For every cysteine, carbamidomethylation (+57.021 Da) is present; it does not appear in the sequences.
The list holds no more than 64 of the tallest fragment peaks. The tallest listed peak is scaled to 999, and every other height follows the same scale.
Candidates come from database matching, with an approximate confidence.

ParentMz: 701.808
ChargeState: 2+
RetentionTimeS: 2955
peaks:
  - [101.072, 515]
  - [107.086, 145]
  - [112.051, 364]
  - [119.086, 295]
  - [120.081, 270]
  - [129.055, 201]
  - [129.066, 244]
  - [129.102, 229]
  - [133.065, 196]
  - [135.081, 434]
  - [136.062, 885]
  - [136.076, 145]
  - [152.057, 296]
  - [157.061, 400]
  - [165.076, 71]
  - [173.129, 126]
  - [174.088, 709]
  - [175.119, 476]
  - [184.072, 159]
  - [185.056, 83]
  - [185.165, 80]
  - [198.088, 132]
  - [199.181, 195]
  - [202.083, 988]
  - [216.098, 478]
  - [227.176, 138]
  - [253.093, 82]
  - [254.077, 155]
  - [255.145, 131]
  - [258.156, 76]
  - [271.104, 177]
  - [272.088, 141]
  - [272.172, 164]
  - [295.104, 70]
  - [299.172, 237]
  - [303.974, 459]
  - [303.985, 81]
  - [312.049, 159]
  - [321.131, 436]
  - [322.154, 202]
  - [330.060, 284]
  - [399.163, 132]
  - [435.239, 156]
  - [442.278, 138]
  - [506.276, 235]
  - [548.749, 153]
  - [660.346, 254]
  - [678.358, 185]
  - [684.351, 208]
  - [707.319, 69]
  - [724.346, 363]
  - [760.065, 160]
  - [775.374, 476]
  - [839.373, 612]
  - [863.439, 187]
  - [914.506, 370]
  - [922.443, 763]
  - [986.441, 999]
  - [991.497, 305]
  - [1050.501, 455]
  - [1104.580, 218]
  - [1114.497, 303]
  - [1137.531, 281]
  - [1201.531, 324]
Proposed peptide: NSSQFDW[+31.9898]ALM[+15.9949]R, 90%
PTMs: dioxidation on W7 and oxidation on M10
Share of listed intensity explained: 52%
Backbone bonds with an ion: 9 of 10
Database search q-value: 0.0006
From protein: Leucine-rich PPR motif-containing protein, mitochondrial (Lrpprc, Q6PB66)
Residues: 78-88
Residues whose order the peaks leave open: N1-S2
Ions assigned: 175.119 -> y1; 322.154 -> y2; 435.239 -> y3; 506.276 -> y4; 724.346 -> y5; 839.373 -> y6; 986.441 -> y7; 1114.497 -> y8; 1201.531 -> y9; 202.083 -> b2; 258.156 -> y2-CH4SO; 442.278 -> y4-CH4SO; 660.346 -> y5-CH4SO; 707.319 -> y5-NH3; 775.374 -> y6-CH4SO; 922.443 -> y7-CH4SO; 1050.501 -> y8-CH4SO; 548.749 -> y8-H2O^2; 1137.531 -> y9-CH4SO; 184.072 -> b2-H2O; 185.056 -> b2-NH3; 271.104 -> b3-H2O; 272.088 -> b3-NH3; 399.163 -> b4-H2O; 174.088 -> a2; 101.072 -> imm. Q; 120.081 -> imm. F

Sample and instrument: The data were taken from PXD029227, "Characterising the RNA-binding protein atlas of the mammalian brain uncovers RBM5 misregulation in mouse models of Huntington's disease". Sample organism: Mus musculus. The sample: material: brain hemisphere dissociated cells; genotype: wild type (R6/2 littermate); treatment: UV cross-linked (254 nm); extract: oligo(dT) pull-down of RNA-bound peptides; method: Q Exactive HF, C18 nanoLC, DDA. Digestion was done with trypsin. Which fragmentation method? HCD.